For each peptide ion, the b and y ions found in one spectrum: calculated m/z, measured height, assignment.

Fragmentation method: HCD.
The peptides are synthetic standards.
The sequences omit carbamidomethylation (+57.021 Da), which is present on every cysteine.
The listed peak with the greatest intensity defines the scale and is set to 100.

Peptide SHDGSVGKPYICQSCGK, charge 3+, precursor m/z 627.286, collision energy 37
147.113	8	y1
204.134	15	y2
225.098	100	b2
340.125	22	b3
364.165	23	y3
397.147	10	b4
451.197	30	y4
484.179	14	b5
514.743	3	b10^2
556.747	17	y9^2
571.285	5	b11^2
579.255	12	y5
583.247	9	b6
620.794	3	y10^2
640.269	9	b7
739.286	45	y6
768.363	5	b8
770.866	2	y14^2
828.379	4	y15^2
852.370	37	y7
865.416	2	b9
1015.434	18	y8
1112.486	48	y9
1141.564	1	b11
1297.603	4	y11

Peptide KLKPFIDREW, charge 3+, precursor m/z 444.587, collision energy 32
205.097	19	y1
234.171	1	b4^2
242.186	13	b2
359.680	1	y5^2
370.281	4	b3
481.740	31	y7^2
490.241	30	y3
545.788	10	y8^2
602.330	4	y9^2
605.268	100	y4
614.402	4	b5
718.352	65	y5
865.420	25	y6
962.473	67	y7

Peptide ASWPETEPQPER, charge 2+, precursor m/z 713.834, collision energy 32
175.119	6	y1
345.156	1	b3
401.214	17	y3
529.273	2	y4
541.759	54	y9^2
626.326	73	y5
634.799	9	y10^2
755.368	13	y6
856.416	41	y7
985.458	21	y8
1082.511	100	y9
1268.591	1	y10

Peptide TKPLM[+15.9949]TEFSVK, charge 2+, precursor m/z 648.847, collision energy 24
147.113	4	y1
230.150	46	b2
246.181	1	y2
333.213	1	y3
480.282	3	y4
534.276	100	y9^2
598.323	4	y10^2
710.372	2	y6
857.407	4	y7
970.491	2	y8
1067.544	71	y9
1150.581	2	b10

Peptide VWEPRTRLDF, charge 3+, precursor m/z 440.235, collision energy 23
286.155	6	b2
415.198	2	b3
452.754	22	y7^2
517.275	35	y8^2
610.315	100	y9^2